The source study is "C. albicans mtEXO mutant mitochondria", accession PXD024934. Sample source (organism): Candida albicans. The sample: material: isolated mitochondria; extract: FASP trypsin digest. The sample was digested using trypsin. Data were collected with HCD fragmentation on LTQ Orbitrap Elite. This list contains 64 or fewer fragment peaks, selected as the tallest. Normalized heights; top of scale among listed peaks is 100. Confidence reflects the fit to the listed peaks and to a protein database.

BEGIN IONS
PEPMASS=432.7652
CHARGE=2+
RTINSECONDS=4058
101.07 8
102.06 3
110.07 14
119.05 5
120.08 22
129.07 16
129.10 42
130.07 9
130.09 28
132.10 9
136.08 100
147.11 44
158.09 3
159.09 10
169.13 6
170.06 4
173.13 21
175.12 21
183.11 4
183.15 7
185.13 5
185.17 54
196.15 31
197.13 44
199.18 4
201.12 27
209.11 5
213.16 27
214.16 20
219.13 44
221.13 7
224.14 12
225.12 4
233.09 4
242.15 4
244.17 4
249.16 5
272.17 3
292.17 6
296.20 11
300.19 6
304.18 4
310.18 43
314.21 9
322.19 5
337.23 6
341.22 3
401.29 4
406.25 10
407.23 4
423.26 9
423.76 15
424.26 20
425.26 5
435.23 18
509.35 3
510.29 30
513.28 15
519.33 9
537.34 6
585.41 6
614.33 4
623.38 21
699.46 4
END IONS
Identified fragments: {"136.08": "immonium Y", "147.11": "y1", "310.18": "y2", "129.10": "y1-H2O", "510.29": "y4", "130.09": "y1-NH3", "623.38": "y5", "214.16": "a2", "424.26": "b4-H2O", "423.76": "parent-H2O++", "224.14": "b2-H2O", "296.20": "int ILS-H2O", "423.26": "y3", "314.21": "int ILS", "101.07": "a1", "537.34": "b5-H2O", "337.23": "b3-H2O", "292.17": "y2-H2O", "242.15": "b2", "225.12": "b2-NH3"}
ID: QILSLYK (99%)
Chemical formula: C41H69N9O11
Monoisotopic mass: 863.5117 Da
Error: +4.8 ppm
Matched intensity: 46%
Bond coverage: 5 of 6
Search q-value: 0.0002
Protein match: Complex 1 LYR protein domain-containing protein (CAALFM_C405820WA, A0A1D8PMF5)
Residues: 6-12
Species: Candida albicans
Order not fixed by the main ion series: Q1-I2